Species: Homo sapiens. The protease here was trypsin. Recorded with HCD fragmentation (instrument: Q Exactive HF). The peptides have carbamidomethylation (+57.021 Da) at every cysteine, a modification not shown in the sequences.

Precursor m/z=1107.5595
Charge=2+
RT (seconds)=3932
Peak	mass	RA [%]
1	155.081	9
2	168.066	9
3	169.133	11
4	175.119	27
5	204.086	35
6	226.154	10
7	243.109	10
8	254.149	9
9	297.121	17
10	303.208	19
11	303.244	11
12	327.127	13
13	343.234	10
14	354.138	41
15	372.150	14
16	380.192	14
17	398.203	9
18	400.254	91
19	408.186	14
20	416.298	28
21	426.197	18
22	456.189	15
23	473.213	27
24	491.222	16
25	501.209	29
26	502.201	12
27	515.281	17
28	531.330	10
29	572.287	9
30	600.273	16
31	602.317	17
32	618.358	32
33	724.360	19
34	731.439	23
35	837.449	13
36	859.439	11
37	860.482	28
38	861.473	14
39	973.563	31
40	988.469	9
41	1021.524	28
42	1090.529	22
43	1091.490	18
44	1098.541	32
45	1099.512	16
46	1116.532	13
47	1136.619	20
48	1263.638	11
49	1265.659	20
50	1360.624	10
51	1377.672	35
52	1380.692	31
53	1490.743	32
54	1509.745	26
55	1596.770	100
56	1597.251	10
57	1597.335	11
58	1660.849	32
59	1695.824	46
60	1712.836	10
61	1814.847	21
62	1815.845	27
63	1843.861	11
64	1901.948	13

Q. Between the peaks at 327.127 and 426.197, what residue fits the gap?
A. The spacing of 99.070 matches valine (V), whose residue mass is 99.068.

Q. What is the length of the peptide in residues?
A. The peptide has 21 residues.

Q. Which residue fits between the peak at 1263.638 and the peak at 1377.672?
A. The residue mass of asparagine (N) is 114.043, which matches the gap of 114.034.

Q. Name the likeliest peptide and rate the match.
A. GDGPVQGIINFEQKESN[Deamidated]GPVK (prob. 99%)

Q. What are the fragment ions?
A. int GPV = 254.149, b4 = 327.127, y3 = 343.234, a5 = 398.203, y4 = 400.254, b5-H2O = 408.186, b5 = 426.197, y5 = 515.281, y6 = 602.317, b8 = 724.360, b9 = 837.449, y8 = 859.439, y19^2 = 1021.524, b11 = 1098.541, y10-NH3 = 1099.512, y10 = 1116.532, y11 = 1263.638, y12-NH3 = 1360.624, y12 = 1377.672, y13 = 1490.743, y15 = 1660.849, b17 = 1814.847, b17 iso1 = 1815.845

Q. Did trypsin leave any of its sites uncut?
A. Total missed: 1 (after K14).

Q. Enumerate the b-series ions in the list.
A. b4, b5, b8, b9, b11 and b17.

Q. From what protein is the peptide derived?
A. Superoxide dismutase [Cu-Zn] (SOD1, P00441), residues 11 to 31.

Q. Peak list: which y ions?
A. y3, y4, y5, y6, y8, y10, y11, y12, y13, y15 and y19.